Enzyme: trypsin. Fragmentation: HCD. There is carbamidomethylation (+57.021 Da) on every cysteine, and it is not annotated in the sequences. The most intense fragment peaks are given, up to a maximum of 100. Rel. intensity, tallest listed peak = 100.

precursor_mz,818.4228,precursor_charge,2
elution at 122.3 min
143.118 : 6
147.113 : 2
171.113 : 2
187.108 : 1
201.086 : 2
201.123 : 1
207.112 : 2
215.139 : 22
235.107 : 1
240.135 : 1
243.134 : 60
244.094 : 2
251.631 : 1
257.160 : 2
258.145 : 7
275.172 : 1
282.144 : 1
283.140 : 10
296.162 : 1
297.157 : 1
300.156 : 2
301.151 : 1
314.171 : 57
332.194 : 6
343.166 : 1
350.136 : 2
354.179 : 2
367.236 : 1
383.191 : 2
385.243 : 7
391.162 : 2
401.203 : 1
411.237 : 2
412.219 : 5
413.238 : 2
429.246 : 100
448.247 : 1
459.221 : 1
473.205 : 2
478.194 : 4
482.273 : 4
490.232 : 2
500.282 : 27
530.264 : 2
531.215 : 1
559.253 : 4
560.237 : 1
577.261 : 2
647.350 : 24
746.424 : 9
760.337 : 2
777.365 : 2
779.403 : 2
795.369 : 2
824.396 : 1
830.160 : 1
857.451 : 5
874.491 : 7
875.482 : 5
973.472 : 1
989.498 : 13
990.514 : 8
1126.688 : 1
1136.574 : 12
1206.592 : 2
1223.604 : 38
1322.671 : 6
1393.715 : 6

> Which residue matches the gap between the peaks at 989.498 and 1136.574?
The separation is 147.076, consistent with phenylalanine (F) at residue mass 147.068.

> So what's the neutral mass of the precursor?
By the relation M = (m/z − 1.00728) × 2, M is 1634.831 Da.

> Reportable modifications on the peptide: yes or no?
Modifications to report: none.

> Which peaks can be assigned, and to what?
147.113 -> y1 +K, 275.172 -> y2 +Q, 332.194 -> y3 +G, 429.246 -> y4 +P, 500.282 -> y5 +A, 746.424 -> y7 +VF, 874.491 -> y8 +Q, 1223.604 -> y11 +SFD, 1322.671 -> y12 +V, 1393.715 -> y13 +A, 243.134 -> b2 +LE, 314.171 -> b3 +A, 413.238 -> b4 +V, 647.350 -> b6 +SF, 989.498 -> b9 +DQV, 1136.574 -> b10 +F, 257.160 -> y2-H2O, 258.145 -> y2-NH3, 411.237 -> y4-H2O, 412.219 -> y4-NH3, 857.451 -> y8-NH3, 1206.592 -> y11-NH3, 296.162 -> b3-H2O, 215.139 -> a2, 385.243 -> a4, 143.118 -> AV-CO internal, 171.113 -> AV internal, 187.108 -> VS internal, 201.086 -> EA internal, 207.112 -> SF-CO internal, 235.107 -> SF internal, 244.094 -> DQ internal, 282.144 -> EAV-H2O internal, 283.140 -> PGQ internal, 300.156 -> EAV internal, 350.136 -> SFD internal, 354.179 -> APGQ internal, 391.162 -> FDQ internal, 478.194 -> SFDQ internal, 490.232 -> FDQV internal

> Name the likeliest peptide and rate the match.
LEAVSFDQVFAPGQK, 99%

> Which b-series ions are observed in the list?
b2, b3, b4, b6, b9 and b10.